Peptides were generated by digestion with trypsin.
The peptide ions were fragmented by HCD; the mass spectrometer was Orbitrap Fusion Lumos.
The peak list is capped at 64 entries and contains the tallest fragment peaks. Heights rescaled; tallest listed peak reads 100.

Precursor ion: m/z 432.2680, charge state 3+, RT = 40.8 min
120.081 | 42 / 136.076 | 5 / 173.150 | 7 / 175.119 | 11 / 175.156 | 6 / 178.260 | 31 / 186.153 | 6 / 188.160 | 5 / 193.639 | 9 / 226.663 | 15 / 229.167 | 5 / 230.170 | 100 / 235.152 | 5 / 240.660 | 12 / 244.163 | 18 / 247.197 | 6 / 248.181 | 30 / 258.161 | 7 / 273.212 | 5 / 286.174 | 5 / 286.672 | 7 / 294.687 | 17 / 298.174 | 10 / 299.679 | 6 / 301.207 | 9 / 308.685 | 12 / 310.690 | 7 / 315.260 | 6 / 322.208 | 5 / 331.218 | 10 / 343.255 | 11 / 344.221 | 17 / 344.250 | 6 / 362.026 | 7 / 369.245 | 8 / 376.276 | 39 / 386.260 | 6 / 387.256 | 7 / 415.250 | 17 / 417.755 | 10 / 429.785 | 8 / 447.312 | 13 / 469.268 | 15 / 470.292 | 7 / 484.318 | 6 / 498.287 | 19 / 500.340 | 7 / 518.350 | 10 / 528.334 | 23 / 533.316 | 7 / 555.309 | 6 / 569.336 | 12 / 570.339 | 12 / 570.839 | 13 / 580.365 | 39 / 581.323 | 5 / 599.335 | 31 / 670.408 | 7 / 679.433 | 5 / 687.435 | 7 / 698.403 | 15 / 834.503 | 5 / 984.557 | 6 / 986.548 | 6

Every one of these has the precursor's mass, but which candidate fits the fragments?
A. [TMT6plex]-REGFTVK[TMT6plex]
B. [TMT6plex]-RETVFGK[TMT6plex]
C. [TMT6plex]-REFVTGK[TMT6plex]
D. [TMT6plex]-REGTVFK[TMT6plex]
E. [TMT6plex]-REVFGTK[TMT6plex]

Answer B: [TMT6plex]-RETVFGK[TMT6plex].

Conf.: confident, 99%
What each peak is: y1 376.276, y3 580.365, y4 679.433, b1(2+) 193.639, b2(2+) 258.161, b3(2+) 308.685, b2-NH3 498.287, b3-NH3 599.335, b3-H2O(2+) 299.679, b4-NH3 698.403, immonium F 120.081, cleaved tag 230.170